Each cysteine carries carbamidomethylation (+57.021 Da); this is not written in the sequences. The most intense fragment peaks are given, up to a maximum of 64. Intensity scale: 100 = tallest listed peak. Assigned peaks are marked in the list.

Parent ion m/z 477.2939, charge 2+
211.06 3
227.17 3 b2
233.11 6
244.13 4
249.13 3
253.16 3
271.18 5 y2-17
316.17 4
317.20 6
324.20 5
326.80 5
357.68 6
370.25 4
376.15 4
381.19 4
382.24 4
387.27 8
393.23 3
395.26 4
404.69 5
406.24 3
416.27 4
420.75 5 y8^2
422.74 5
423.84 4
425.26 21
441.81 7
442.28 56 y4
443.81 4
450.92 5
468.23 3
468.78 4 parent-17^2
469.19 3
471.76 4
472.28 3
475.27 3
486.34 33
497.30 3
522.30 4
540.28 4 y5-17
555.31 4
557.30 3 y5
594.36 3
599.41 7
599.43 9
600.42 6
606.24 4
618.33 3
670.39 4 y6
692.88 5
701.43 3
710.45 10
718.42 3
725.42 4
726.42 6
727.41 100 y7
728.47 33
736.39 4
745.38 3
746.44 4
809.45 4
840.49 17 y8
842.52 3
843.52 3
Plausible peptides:
1. IIGIDPGLR | secure
Mods: none
Calculated monoisotopic mass: 952.5706 Da
Error: +2.8 ppm
Matched intensity: 39%
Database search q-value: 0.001
Protein's organism: Brucella abortus
Observed mass: 952.573 Da
Order not shown by the fragments: P6-R9

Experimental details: The sample under study is from Brucella abortus. Experimental condition: material: cell lysate; extract: Strep-tag affinity pull-down of MpcA (MagStrep XT beads). Proteolysis: trypsin. Note that the instrument was timsTOF Pro.